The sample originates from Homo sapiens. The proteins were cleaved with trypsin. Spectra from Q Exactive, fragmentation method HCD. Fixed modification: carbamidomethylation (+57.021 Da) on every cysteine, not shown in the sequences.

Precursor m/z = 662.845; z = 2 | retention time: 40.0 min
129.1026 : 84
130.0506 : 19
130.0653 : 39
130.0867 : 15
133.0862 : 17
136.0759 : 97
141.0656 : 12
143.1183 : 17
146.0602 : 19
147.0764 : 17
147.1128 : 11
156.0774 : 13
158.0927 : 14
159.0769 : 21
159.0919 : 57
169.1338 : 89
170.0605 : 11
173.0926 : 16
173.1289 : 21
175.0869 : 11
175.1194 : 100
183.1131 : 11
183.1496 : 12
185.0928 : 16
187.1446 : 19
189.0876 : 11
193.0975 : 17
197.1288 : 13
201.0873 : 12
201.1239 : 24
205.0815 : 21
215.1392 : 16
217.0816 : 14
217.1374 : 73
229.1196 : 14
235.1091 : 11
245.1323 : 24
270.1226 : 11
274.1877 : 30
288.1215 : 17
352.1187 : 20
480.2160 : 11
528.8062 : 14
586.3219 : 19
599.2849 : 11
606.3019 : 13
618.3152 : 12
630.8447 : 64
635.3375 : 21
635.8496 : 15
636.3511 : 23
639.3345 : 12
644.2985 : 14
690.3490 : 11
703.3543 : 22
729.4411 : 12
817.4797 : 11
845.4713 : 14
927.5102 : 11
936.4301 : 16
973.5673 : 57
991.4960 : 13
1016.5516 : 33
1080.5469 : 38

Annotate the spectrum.
217.14 -> a2+ | 630.84 -> prec-CH4SO++ | 973.57 -> b8+ | 1080.55 -> y9+ | 1016.55 -> y9-CH4SO+ | 245.13 -> b2+ | 635.34 -> b5+ | 205.08 -> y2+ | 352.12 -> y3+ | 288.12 -> y3-CH4SO+ | 845.47 -> b7+ | 606.30 -> y10++ | 618.32 -> b10++ | 690.35 -> y6+ | 480.22 -> y4+ | 817.48 -> a7+

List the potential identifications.
1. LMSFRPIKM(+15.99)DA - 0.99